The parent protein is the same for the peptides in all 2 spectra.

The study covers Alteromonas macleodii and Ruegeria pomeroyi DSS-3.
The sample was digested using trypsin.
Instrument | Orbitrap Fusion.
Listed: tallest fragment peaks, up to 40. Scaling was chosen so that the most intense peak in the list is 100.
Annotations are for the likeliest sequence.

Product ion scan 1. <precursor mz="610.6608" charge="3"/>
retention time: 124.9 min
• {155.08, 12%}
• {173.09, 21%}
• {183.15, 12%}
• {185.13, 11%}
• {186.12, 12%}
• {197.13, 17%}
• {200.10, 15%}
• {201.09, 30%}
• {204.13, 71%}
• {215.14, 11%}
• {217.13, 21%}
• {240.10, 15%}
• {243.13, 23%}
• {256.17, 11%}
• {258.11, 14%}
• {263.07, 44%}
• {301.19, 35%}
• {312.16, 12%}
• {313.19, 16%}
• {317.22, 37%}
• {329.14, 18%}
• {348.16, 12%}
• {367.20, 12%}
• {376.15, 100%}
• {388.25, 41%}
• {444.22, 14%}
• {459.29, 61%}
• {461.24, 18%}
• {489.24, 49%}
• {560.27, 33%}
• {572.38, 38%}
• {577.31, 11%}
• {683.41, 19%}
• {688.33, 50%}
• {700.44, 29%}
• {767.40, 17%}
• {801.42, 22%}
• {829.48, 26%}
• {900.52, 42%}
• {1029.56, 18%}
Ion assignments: 204.13 y2+ | 317.22 y3+ | 388.25 y4+ | 459.29 y5+ | 572.38 y6+ | 700.44 y7+ | 829.48 y8+ | 900.52 y9+ | 1029.56 y10+ | 263.07 b2+ | 376.15 b3+ | 489.24 b4+ | 560.27 b5+ | 688.33 b6+ | 801.42 b7+ | 186.12 y2-H2O+ | 683.41 y7-NH3+ | 312.16 b3-CH4SO+ | 348.16 a3+ | 461.24 a4+ | 173.09 EA-CO internal | 185.13 IA internal | 200.10 AQ internal | 201.09 EA internal | 215.14 LE-CO internal | 240.10 EQ-H2O internal | 243.13 LE internal | 256.17 IAA internal | 258.11 EQ internal | 313.19 IAQ internal | 329.14 AEQ internal
Call: M[Oxidation]DLIAQLEAEQIAALGK
Assignment confidence: very high
Next best: none

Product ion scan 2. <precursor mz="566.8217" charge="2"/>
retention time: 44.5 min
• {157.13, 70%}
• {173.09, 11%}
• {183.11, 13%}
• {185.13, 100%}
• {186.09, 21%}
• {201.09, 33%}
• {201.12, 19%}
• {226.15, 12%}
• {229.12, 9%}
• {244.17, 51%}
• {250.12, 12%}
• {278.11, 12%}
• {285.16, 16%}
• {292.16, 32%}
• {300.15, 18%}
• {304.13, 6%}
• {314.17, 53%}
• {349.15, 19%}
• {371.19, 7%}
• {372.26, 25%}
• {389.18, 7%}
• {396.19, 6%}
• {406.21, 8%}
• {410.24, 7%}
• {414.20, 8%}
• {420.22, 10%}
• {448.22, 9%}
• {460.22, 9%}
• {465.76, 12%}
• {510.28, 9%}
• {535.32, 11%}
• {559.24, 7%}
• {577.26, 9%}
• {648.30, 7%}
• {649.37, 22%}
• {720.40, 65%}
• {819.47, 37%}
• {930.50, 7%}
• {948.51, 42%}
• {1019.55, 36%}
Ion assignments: 244.17 y2+ | 372.26 y3+ | 535.32 y4+ | 649.37 y5+ | 720.40 y6+ | 819.47 y7+ | 410.24 y7++ | 948.51 y8+ | 1019.55 y9+ | 510.28 y9++ | 185.13 b2+ | 314.17 b3+ | 226.15 y2-H2O+ | 930.50 y8-H2O+ | 465.76 y8-H2O++ | 157.13 a2+ | 173.09 AE-CO internal | 186.09 AN internal | 201.09 AE internal | 201.12 EV-CO internal | 229.12 EV internal | 250.12 NY-CO internal | 278.11 NY internal | 285.16 VAN internal | 292.16 YK internal | 300.15 AEV internal | 349.15 ANY internal | 371.19 AEVA internal | 406.21 NYK internal | 414.20 EVAN internal | 448.22 VANY internal
Call: IAEVANYKPK
Assignment confidence: very high
Next best: none

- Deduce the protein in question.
  Large ribosomal subunit protein bL19 (rplS, Q5LNE8, Ruegeria pomeroyi).

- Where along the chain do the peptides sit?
  MDLIAQLEAEQIAALGK (1-17), IAEVANYKPK (113-122).

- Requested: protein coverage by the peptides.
  They cover 21% of the protein, 27 of its 127 residues.